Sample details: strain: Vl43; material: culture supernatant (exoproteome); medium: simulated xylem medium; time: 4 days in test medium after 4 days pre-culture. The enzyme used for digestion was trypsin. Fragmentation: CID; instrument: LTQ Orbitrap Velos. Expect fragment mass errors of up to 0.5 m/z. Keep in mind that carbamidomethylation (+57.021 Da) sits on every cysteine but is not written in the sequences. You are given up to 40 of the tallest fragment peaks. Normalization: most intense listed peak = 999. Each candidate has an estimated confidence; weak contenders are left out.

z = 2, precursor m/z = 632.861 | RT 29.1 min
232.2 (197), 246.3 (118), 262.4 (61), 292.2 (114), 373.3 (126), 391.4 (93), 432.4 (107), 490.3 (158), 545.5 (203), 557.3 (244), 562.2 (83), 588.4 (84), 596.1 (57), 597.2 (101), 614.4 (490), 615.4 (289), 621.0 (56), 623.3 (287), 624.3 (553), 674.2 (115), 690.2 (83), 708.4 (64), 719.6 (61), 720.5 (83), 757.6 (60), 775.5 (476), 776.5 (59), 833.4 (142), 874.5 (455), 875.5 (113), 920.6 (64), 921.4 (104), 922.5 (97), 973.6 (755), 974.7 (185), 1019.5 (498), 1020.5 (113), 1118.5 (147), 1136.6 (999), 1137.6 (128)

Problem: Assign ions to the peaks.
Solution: 246.3 y2, 292.2 b2, 373.3 b3-H2O, 391.4 b3, 432.4 y4, 490.3 b4, 545.5 y5, 624.3 parent-H2O^2, 674.2 y6, 720.5 b6, 757.6 y7-H2O, 775.5 y7, 776.5 y7 isotope, 833.4 b7, 874.5 y8, 875.5 y8 isotope, 973.6 y9, 974.7 y9 isotope, 1019.5 b9, 1020.5 b9 isotope, 1118.5 b10, 1136.6 y10, 1137.6 y10 isotope

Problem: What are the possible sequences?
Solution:
1. KYVVTELGEVK (99%)